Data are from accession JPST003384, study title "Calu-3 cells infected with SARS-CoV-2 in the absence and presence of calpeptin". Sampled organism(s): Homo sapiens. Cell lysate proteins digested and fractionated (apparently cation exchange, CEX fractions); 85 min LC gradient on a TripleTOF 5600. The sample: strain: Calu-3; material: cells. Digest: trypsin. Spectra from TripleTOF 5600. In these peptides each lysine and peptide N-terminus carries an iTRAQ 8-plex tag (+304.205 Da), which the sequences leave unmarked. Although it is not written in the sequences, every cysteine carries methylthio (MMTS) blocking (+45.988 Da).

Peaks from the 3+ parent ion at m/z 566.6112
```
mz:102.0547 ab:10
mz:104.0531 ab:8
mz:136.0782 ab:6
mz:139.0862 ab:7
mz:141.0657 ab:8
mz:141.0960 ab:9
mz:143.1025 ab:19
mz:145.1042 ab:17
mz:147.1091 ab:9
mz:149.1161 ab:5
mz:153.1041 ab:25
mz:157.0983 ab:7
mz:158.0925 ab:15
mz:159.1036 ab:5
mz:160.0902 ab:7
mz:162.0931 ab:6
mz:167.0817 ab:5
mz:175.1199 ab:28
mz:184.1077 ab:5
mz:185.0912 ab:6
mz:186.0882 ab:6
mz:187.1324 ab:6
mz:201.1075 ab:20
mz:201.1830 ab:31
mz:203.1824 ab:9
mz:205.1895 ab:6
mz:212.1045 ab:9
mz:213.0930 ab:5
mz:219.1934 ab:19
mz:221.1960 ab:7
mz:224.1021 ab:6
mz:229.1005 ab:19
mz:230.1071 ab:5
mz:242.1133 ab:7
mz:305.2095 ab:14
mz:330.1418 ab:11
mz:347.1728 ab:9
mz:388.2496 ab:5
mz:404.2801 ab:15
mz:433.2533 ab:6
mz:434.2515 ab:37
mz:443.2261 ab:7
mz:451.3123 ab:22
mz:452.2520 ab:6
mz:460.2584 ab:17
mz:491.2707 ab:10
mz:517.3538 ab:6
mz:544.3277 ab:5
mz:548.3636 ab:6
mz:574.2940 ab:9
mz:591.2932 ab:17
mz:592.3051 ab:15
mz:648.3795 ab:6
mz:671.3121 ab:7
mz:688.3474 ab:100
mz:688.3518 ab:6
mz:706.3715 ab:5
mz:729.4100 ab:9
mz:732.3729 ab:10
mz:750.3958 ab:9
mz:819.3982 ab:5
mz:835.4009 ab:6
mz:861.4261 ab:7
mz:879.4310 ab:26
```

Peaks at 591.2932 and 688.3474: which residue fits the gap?
Observed 97.0542, residue mass 97.0528, matched to proline (P).

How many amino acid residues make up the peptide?
Length: 13 residues.

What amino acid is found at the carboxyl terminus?
Arginine, i.e. R.

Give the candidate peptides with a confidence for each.
EGTGTEMPMIGDR
Confidence in the match: 99%

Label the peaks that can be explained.
175.1199 -> y1, 347.1728 -> y3, 460.2584 -> y4, 591.2932 -> y5, 688.3474 -> y6, 819.3982 -> y7, 434.2515 -> b1, 491.2707 -> b2, 750.3958 -> b5, 879.4310 -> b6, 158.0925 -> y1-NH3, 330.1418 -> y3-NH3, 443.2261 -> y4-NH3, 671.3121 -> y6-NH3, 732.3729 -> b5-H2O, 861.4261 -> b6-H2O, 201.1075 -> int(MP-CO), 229.1005 -> int(MP), 102.0547 -> imm E, 104.0531 -> imm M